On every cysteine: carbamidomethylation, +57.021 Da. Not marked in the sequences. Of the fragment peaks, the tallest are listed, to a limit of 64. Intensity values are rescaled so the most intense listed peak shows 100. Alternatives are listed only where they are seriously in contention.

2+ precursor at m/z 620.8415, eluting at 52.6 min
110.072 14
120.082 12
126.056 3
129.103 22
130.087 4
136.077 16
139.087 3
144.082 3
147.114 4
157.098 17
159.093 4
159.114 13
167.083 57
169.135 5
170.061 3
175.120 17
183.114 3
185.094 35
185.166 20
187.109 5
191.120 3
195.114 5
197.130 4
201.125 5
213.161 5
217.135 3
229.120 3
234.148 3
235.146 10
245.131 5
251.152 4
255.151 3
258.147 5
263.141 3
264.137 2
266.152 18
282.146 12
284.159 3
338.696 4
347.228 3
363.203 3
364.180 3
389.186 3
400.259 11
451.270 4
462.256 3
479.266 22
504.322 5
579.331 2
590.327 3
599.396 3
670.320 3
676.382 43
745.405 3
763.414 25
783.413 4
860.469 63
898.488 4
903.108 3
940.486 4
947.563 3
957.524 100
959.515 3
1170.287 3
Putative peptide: PSVPPSPQYIR, firm, 99%
Elemental formula: C57H89N15O16; Theoretical neutral mass: 1239.6612 Da; Error: +5.9 ppm; Cleavages seen: 8 of 10
Peak assignments: 175.120 is y1 | 451.270 is y3 | 579.331 is y4 | 676.382 is y5 | 338.696 is y5++ | 763.414 is y6 | 860.469 is y7 | 957.524 is y8 | 479.266 is y8++ | 185.094 is b2 | 284.159 is b3 | 745.405 is y6-H2O | 940.486 is y8-NH3 | 167.083 is b2-H2O | 266.152 is b3-H2O | 363.203 is b4-H2O | 157.098 is a2 | 159.114 is int(SV-CO) | 169.135 is int(VP-CO) | 187.109 is int(SV) | 195.114 is int(PP) | 197.130 is int(VP) | 264.137 is int(PPS-H2O) | 282.146 is int(PPS) | 389.186 is int(PQY) | 670.320 is int(PPSPQY) | 136.077 is Imm-Y

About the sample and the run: The sample derives from Homo sapiens. The technique used to fragment the peptides was HCD.